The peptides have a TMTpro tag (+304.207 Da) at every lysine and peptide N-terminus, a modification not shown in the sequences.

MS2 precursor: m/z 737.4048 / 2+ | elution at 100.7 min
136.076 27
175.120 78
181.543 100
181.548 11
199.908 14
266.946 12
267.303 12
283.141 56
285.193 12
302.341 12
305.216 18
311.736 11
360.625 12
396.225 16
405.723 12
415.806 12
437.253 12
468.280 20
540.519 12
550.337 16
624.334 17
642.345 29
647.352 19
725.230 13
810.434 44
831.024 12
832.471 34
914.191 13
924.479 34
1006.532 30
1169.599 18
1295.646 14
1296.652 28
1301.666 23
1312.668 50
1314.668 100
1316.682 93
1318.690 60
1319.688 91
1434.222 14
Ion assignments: 175.120 y1, 437.253 y3, 550.337 y4, 832.471 y7, 1006.532 y9, 468.280 b1, 642.345 b3, 810.434 b5, 924.479 b6, 647.352 y5-NH3, 624.334 b3-H2O, 283.141 int PAN, 396.225 int PANL, 136.076 Y immonium, 305.216 intact tag
Proposed sequence: YSSPANLYVR (prob. 0.99)
Modified residues: only the fixed ones | Chemical formula: C61[13C]7H105N15[15N]2O19 | Precursor error: +0.2 ppm | Matched intensity: 37% | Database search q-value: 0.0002 | From protein: Receptor-type tyrosine-protein phosphatase S (Ptprs, B0V2N1) | Protein positions: 217-226 | Species: Mus musculus | Precursor neutral mass: 1472.795 Da | Order not shown by the fragments: P4-A5, Y8-V9

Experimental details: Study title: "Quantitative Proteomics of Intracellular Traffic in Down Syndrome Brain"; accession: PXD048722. Sample: Mus musculus. Conditions of this sample: strain: Ts65Dn x B6C3F1 offspring; material: cerebral cortex synaptic fraction; extract: Triton-insoluble synaptic fraction. The protein sample was treated with trypsin for digestion. Measurements were performed with Orbitrap Fusion as the instrument.